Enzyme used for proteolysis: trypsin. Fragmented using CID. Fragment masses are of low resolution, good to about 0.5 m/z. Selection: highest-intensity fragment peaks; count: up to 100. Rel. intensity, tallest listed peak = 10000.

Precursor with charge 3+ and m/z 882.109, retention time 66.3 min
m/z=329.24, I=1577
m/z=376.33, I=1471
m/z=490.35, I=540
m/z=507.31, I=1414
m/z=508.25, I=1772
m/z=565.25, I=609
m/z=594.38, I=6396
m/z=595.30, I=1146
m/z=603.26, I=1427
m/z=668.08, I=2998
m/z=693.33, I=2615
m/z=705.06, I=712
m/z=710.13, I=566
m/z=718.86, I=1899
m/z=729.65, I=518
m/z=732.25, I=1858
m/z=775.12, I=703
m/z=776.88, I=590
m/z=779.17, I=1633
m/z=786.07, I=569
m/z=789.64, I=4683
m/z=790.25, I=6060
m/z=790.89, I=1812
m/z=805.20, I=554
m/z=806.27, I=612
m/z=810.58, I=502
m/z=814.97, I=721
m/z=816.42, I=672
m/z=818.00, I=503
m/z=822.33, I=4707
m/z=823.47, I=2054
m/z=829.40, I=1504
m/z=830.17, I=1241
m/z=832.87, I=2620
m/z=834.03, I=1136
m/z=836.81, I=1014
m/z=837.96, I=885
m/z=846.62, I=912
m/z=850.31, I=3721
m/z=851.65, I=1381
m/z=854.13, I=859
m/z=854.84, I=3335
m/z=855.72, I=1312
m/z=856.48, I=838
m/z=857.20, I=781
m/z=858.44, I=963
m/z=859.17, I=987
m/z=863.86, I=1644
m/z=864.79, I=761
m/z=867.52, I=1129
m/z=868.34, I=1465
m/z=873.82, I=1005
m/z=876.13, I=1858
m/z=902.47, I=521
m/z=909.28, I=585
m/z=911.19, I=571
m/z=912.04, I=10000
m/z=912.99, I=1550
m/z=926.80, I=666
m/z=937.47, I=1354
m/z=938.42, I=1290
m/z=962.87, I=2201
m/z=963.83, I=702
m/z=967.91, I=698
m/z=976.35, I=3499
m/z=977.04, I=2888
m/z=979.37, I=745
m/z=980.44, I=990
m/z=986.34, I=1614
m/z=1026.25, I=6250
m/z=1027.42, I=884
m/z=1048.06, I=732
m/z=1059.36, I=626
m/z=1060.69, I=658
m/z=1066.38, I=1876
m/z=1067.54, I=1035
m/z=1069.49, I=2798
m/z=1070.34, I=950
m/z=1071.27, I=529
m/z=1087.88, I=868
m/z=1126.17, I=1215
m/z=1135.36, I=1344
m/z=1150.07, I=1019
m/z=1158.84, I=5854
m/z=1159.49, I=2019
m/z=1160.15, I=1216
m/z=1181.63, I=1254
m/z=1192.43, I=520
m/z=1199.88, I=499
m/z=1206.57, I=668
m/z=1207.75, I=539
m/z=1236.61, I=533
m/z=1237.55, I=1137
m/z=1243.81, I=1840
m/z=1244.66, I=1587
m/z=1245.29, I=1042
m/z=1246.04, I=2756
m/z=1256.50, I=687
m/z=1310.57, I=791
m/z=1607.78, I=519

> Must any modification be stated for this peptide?
Modified: yes (a TMT 6/10/11-plex tag on the N-terminus and a TMT 6/10/11-plex tag on K19).

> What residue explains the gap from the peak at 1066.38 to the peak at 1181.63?
They sit 115.25 apart, and that matches aspartate (D) (residue mass 115.03).

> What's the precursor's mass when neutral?
2643.305 Da [(m/z − 1.00728) × 3].

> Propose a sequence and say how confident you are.
(tmt)-VPRPTAQPEEEDEDEVSMK(tmt), 99%

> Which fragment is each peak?
y1 at 376.33, y2 at 507.31, y3 at 594.38, y4 at 693.33, y5 at 822.33, y6 at 937.47, y7 at 1066.38, y8 at 1181.63, y9 at 1310.57, y18^2 at 1158.84, b1 at 329.24, b7 at 979.37, b9^2 at 603.26, b10^2 at 668.08, b11^2 at 732.25, b12^2 at 790.25, b13^2 at 854.84, b14^2 at 912.04, b15^2 at 976.35, b16^2 at 1026.25, b17^2 at 1069.49, b18^2 at 1135.36, b3-17 at 565.25, b18-18^2 at 1126.17, p-18^3 at 876.13, y3+i at 595.30, y5+i at 823.47, y7+i at 1067.54

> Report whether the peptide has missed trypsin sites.
It has none.

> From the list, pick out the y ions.
y1, y2, y3, y4, y5, y6, y7, y8, y9 and y18.

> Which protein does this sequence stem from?
FK506-binding protein 15 (Fkbp15, Q6P9Q6), residues 1174 to 1192.

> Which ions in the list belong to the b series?
b1, b7, b9, b10, b11, b12, b13, b14, b15, b16, b17 and b18.